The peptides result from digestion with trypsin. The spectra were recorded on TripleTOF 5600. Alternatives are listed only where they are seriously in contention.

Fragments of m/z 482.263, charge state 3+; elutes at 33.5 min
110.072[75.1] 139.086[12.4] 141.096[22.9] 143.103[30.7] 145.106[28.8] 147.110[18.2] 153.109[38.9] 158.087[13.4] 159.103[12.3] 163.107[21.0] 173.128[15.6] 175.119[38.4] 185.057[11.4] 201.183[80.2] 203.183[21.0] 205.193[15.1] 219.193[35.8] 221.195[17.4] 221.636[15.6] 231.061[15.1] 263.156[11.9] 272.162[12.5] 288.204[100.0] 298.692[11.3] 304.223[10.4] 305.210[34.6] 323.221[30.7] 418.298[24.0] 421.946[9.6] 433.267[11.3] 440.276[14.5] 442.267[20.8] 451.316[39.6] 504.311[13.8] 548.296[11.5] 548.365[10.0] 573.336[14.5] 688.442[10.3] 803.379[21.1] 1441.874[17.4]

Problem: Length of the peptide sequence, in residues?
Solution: Number of residues: 10.

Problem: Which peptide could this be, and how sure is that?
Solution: (itraq8)-HTVDDGLDIR (prob. 99%)

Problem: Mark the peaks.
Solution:
y1	175.119
y2	288.204
y5	573.336
y7	803.379
b1	442.267
b1++	221.636
b2++	272.162
b2-H2O++	263.156
immonium H	110.072
intact tag	305.210